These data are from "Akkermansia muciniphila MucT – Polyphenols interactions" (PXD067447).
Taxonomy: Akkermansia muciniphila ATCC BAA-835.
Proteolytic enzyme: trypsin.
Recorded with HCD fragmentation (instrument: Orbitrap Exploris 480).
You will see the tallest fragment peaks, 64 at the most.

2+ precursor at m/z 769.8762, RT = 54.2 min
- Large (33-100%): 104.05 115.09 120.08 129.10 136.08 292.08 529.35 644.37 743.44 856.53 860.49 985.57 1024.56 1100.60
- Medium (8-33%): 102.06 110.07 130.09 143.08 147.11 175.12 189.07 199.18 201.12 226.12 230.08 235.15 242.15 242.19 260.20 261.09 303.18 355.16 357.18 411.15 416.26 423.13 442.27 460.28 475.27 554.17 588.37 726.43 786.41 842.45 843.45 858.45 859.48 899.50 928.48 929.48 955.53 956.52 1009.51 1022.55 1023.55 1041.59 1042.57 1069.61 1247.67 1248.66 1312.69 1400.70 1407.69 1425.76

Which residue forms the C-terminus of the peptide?
Arginine (R)

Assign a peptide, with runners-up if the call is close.
MGCFDELVDLLQR
Probability: 90%
Could also be: none

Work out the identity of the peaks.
{"102.06": "immonium E", "104.05": "immonium M", "120.08": "immonium F", "175.12": "y1", "189.07": "b2", "292.08": "b3", "303.18": "y2", "416.26": "y3", "423.13": "internal-GCFD", "529.35": "y4", "554.17": "b5", "644.37": "y5", "743.44": "y6", "856.53": "y7", "985.57": "y8", "1100.60": "y9", "1247.67": "y10", "1248.66": "y10 13C", "1407.69": "y12"}

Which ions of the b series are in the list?
b2, b3 and b5.